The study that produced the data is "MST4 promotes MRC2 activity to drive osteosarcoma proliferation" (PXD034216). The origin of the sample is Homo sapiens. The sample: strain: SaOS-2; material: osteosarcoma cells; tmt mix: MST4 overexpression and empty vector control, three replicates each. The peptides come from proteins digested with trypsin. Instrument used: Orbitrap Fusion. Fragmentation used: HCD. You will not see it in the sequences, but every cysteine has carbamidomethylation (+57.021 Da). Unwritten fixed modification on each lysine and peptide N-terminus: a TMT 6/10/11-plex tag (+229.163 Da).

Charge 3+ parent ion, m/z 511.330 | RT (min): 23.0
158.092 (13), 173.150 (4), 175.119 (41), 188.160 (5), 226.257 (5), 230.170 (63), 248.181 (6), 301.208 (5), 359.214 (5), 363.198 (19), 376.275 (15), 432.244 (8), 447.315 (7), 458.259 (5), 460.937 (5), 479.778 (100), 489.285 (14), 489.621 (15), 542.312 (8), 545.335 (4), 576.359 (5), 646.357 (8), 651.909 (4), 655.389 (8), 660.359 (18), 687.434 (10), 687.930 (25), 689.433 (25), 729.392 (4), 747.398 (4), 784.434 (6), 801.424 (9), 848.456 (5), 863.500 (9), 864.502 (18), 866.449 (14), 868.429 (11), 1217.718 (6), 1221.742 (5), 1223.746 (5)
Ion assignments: tag ion 230.170; y1 376.275; y2 447.315; y3 576.359
Candidates, best first:
#1 LKQQEAK (90%)
Modifications: only the fixed ones
Chemical formula: C60[13C]12H125N14[15N]3O18
Cleavages seen: 3 of 6
Species: Homo sapiens
Measured neutral mass: 1530.968 Da